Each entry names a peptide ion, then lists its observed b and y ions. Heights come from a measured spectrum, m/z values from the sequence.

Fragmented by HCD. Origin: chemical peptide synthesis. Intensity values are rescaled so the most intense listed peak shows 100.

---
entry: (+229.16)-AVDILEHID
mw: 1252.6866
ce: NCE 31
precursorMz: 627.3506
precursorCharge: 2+
peaks:
- [504.290, 100, "b7++"]
- [870.513, 67, "b6+"]
- [515.303, 22, "b3+"]
- [384.188, 19, "y3+"]
- [741.471, 19, "b5+"]
- [560.832, 17, "b8++"]
- [247.129, 4, "y2+"]
- [301.207, 3, "b1+"]
- [400.276, 3, "b2+"]
- [513.230, 3, "y4+"]
- [1007.572, 3, "b7+"]
- [739.398, 2, "y6+"]
- [626.314, 1, "y5+"]

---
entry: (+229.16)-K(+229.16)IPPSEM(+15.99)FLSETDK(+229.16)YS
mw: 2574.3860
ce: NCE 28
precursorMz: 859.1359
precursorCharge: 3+
peaks:
- [759.444, 100, "b9++"]
- [1058.520, 82, "y7+"]
- [702.902, 73, "b8++"]
- [629.367, 64, "b7++"]
- [626.371, 55, "y3+"]
- [350.760, 45, "b2++"]
- [700.512, 45, "b2+"]
- [842.446, 45, "y5+"]
- [938.448, 45, "y14++"]
- [555.850, 36, "b6++"]
- [802.960, 36, "b10++"]
- [867.481, 27, "b11++"]
- [971.488, 27, "y6+"]
- [1171.604, 27, "y8+"]
- [587.428, 18, "b1+"]
- [741.398, 18, "y4+"]
- [975.518, 18, "b13++"]
- [491.328, 9, "b5++"]
- [918.005, 9, "b12++"]

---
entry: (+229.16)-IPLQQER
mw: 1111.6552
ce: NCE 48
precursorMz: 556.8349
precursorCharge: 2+
peaks:
- [343.254, 100, "b1+"]
- [175.119, 71, "y1+"]
- [770.416, 36, "y6+"]
- [553.391, 20, "b3+"]
- [440.307, 12, "b2+"]
- [304.162, 9, "y2+"]
- [432.220, 7, "y3+"]
- [560.279, 7, "y4+"]
- [673.363, 7, "y5+"]
- [681.450, 6, "b4+"]

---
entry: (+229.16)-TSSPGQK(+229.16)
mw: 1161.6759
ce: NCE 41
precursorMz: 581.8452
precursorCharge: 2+
peaks:
- [658.409, 100, "y4+"]
- [505.282, 40, "b3+"]
- [376.276, 37, "y1+"]
- [832.473, 32, "y6+"]
- [331.218, 28, "b1+"]
- [418.250, 27, "b2+"]
- [745.441, 23, "y5+"]
- [561.356, 14, "y3+"]
- [787.415, 12, "b6+"]

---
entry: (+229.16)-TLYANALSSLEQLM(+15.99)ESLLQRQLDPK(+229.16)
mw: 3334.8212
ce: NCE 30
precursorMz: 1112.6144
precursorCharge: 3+
peaks:
- [473.328, 100, "y2+"]
- [1432.257, 22, "b23++"]
- [376.276, 5, "y1+"]
- [444.302, 5, "b2+"]
- [863.482, 5, "b6+"]
- [976.567, 5, "b7+"]
- [1063.599, 5, "b8+"]
- [331.218, 4, "b1+"]
- [607.365, 4, "b3+"]
- [678.402, 4, "b4+"]
- [792.445, 4, "b5+"]
- [1392.757, 4, "b11+"]
- [588.355, 2, "y3+"]
- [713.933, 2, "y10++"]

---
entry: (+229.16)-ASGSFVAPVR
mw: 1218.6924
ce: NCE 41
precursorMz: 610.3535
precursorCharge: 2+
peaks:
- [679.361, 100, "b5+"]
- [175.119, 81, "y1+"]
- [778.430, 55, "b6+"]
- [532.293, 52, "b4+"]
- [849.467, 40, "b7+"]
- [301.207, 24, "b1+"]
- [919.500, 24, "y9+"]
- [371.240, 23, "y3+"]
- [442.277, 15, "y4+"]
- [832.468, 11, "y8+"]
- [388.239, 9, "b2+"]
- [445.261, 8, "b3+"]
- [541.346, 8, "y5+"]
- [274.187, 6, "y2+"]
- [688.414, 5, "y6+"]
- [775.446, 4, "y7+"]
- [946.520, 1, "b8+"]